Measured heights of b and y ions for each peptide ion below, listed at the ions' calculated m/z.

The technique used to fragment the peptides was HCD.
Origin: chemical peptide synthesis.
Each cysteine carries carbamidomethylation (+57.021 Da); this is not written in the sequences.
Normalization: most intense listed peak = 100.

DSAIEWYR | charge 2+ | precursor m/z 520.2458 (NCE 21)
(175.119 m/z, 5) = y1
(203.066 m/z, 17) = b2
(274.103 m/z, 33) = b3
(338.182 m/z, 10) = y2
(383.698 m/z, 8) = y5^2+
(387.187 m/z, 24) = b4
(419.216 m/z, 10) = y6^2+
(462.732 m/z, 3) = y7^2+
(516.230 m/z, 9) = b5
(524.262 m/z, 34) = y3
(653.304 m/z, 100) = y4
(702.309 m/z, 2) = b6
(766.388 m/z, 47) = y5
(837.425 m/z, 27) = y6
(865.373 m/z, 1) = b7

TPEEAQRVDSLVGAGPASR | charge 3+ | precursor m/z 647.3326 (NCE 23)
(430.241 m/z, 17) = y4
(487.262 m/z, 33) = y5
(513.746 m/z, 8) = b9^2+
(557.262 m/z, 17) = b10^2+
(558.299 m/z, 17) = y6
(613.804 m/z, 50) = b11^2+
(615.321 m/z, 100) = y7
(663.338 m/z, 67) = b12^2+
(691.849 m/z, 17) = b13^2+
(714.389 m/z, 25) = y8
(727.368 m/z, 25) = b14^2+
(742.402 m/z, 17) = y15^2+
(755.878 m/z, 8) = b15^2+
(806.924 m/z, 17) = y16^2+
(871.445 m/z, 17) = y17^2+

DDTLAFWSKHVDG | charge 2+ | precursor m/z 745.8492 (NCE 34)
(191.066 m/z, 4) = y2
(231.061 m/z, 38) = b2
(290.135 m/z, 4) = y3
(332.109 m/z, 100) = b3
(414.704 m/z, 2) = y7^2+
(427.194 m/z, 80) = y4
(445.193 m/z, 23) = b4
(488.238 m/z, 12) = y8^2+
(516.230 m/z, 24) = b5
(523.756 m/z, 8) = y9^2+
(555.289 m/z, 16) = y5
(580.298 m/z, 3) = y10^2+
(601.285 m/z, 9) = b10^2+
(630.822 m/z, 7) = y11^2+
(642.321 m/z, 29) = y6
(650.820 m/z, 2) = b11^2+
(663.298 m/z, 6) = b6
(708.333 m/z, 7) = b12^2+
(828.400 m/z, 33) = y7
(849.378 m/z, 3) = b7
(936.410 m/z, 2) = b8
(975.468 m/z, 30) = y8
(1046.505 m/z, 33) = y9
(1159.589 m/z, 6) = y10
(1260.637 m/z, 2) = y11

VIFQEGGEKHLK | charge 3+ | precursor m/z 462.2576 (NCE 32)
(147.113 m/z, 36) = y1
(213.160 m/z, 24) = b2
(260.197 m/z, 21) = y2
(384.722 m/z, 11) = y7^2+
(397.256 m/z, 34) = y3
(449.243 m/z, 6) = y8^2+
(513.272 m/z, 18) = y9^2+
(525.351 m/z, 14) = y4
(586.807 m/z, 55) = y10^2+
(643.349 m/z, 13) = y11^2+
(711.415 m/z, 10) = y6
(768.436 m/z, 70) = y7
(897.479 m/z, 100) = y8
(1025.537 m/z, 9) = y9

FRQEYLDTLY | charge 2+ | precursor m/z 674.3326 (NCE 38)
(182.081 m/z, 61) = y1
(295.165 m/z, 12) = y2
(304.177 m/z, 7) = b2
(362.674 m/z, 3) = b5^2+
(432.235 m/z, 3) = b3
(527.254 m/z, 2) = b8^2+
(561.278 m/z, 27) = b4
(724.341 m/z, 40) = b5
(837.425 m/z, 22) = b6
(952.452 m/z, 100) = b7
(1053.500 m/z, 30) = b8
(1166.584 m/z, 3) = b9

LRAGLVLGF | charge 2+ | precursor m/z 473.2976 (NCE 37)
(166.086 m/z, 100) = y1
(223.108 m/z, 54) = y2
(270.192 m/z, 4) = b2
(336.192 m/z, 3) = y3
(341.230 m/z, 2) = b3
(398.251 m/z, 4) = b4
(511.335 m/z, 42) = b5
(610.404 m/z, 92) = b6
(723.488 m/z, 27) = b7
(780.509 m/z, 26) = b8